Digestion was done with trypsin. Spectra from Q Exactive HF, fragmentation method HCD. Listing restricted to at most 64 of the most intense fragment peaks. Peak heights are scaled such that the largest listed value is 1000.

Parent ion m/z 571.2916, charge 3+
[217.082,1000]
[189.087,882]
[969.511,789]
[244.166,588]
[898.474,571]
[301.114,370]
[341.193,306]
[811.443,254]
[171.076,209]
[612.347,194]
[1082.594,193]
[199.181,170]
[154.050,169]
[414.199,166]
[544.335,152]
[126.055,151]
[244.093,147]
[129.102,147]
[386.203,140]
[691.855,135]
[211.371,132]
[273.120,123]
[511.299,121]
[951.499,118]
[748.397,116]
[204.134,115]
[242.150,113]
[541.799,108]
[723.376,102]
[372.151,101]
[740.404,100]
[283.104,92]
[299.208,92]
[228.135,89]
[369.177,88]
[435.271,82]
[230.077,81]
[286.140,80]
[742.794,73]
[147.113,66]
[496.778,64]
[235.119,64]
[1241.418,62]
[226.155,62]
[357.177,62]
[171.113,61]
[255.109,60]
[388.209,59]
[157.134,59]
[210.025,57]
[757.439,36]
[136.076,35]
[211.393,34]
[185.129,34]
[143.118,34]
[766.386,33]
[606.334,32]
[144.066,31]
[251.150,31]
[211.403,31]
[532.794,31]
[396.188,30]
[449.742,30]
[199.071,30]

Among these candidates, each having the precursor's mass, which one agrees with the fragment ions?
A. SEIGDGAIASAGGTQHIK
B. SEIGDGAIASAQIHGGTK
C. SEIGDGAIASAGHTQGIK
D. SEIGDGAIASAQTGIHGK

Option D.

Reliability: 99%
Assigned peaks:
147.113  y1
204.134  y2
341.193  y3
511.299  y5
612.347  y6
740.404  y7
811.443  y8
898.474  y9
449.742  y9(2+)
969.511  y10
1082.594  y11
541.799  y11(2+)
691.855  y15(2+)
748.397  y16(2+)
217.082  b2
129.102  y1-H2O
723.376  y7-NH3
951.499  y10-H2O
532.794  y11-H2O(2+)
199.071  b2-H2O
369.177  b4-H2O
189.087  a2
143.118  int IG-CO
157.134  int AI-CO
171.113  int IG
185.129  int AI
230.077  int GDG
242.150  int GAI
244.093  int DGA
251.150  int IH
286.140  int IGD
301.114  int GDGA
357.177  int DGAI